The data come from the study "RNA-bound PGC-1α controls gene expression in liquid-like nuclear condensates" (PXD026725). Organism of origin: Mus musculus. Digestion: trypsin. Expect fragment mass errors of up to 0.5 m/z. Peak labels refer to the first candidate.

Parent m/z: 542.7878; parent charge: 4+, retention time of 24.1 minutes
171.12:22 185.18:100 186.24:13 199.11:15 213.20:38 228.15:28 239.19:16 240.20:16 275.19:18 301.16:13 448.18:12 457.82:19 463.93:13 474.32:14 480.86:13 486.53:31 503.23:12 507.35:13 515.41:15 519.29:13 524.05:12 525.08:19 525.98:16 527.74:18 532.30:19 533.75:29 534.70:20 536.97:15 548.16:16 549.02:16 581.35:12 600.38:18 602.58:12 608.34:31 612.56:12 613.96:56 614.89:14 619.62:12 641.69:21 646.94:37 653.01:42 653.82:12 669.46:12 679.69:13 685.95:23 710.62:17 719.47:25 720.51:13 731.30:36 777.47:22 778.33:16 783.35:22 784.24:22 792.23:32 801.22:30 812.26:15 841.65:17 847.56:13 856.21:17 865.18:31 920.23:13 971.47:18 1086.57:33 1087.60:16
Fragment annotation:
185.18 a(2)
213.20 b(2)
275.19 y(2)
457.82 y(7)++
486.53 y(8)++
503.23 y(4)
600.38 y(10)++
653.01 y(16)+++
685.95 y(17)+++
719.47 y(12)++
731.30 b(6)
777.47 y(6)
801.22 y(13)++
865.18 y(14)++
971.47 y(8)
1086.57 y(9)
1087.60 y(9) M+1
Best hit: IVVQKYHTIN(deam)GHNC(cam)EVKK, 95%
Formula: C95H154N28O28S
Calculated mass: 2167.1208 Da
Explained intensity: 38%
Bond coverage: 12 of 17
Observed mass: 2167.122 Da